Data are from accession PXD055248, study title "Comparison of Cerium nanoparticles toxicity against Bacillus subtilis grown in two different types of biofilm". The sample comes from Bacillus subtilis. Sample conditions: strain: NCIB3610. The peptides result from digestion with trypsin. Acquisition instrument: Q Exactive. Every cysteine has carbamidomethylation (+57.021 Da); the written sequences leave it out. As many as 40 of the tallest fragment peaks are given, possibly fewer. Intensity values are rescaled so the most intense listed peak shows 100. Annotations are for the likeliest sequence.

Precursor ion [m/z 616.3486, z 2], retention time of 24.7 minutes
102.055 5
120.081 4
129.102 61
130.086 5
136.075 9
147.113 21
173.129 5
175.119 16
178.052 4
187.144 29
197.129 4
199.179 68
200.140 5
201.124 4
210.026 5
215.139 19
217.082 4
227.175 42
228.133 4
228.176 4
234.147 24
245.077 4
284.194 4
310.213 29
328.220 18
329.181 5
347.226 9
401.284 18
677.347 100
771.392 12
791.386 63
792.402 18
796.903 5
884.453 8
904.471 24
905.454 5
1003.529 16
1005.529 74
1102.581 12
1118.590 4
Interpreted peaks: 147.11 (y1 +K); 677.35 (y7); 791.39 (y8 +N); 904.47 (y9 +I); 1005.53 (y10 +T); 1118.59 (y11 +L); 227.18 (b2 +IL); 328.22 (b3 +T); 129.10 (y1-H2O); 130.09 (y1-NH3); 310.21 (b3-H2O); 199.18 (a2); 187.14 (internal LT-CO); 197.13 (internal LT-H2O); 200.14 (internal IN-CO); 215.14 (internal LT); 228.13 (internal IN); 329.18 (internal TIN)
Sequence: ILTINPGSTSTK
Confidence in the match: confident, 99%
Calculated mass: 1230.6820 Da | Precursor mass error: +0.6 ppm | Share of listed intensity explained: 75% | From protein: Probable butyrate kinase (buk, P54532) | Location: 10-21 | Neutral mass: 1230.683 Da | Order not fixed by the main ion series: P6-T11